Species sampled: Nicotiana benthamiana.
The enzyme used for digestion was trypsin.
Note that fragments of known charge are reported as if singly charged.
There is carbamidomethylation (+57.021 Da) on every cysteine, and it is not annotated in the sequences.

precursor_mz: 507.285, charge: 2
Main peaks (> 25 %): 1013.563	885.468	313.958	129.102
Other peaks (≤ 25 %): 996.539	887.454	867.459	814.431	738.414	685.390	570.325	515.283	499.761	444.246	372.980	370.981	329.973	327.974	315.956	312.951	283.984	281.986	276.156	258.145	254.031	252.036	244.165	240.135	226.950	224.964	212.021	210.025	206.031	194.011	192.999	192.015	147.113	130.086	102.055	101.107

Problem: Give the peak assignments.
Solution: y1 = 147.113 | y2 = 276.156 | y4 = 444.246 | y5 = 515.283 | y5(2+) = 258.145 | y6 = 685.390 | y7 = 814.431 | y8 = 885.468 | b5 = 570.325 | b7 = 738.414 | b8 = 867.459 | y1-H2O = 129.102 | y1-NH3 = 130.086 | a1 = 101.107 | precursor = 1013.563 | APA internal = 240.135 | imm. E = 102.055

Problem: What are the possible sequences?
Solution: KAEK(+42.01)APAEK (prob. 90%)

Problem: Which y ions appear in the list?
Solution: y1, y2, y4, y5, y6, y7 and y8.

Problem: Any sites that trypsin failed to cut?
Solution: The chain stayed uncut after K1, which makes 1.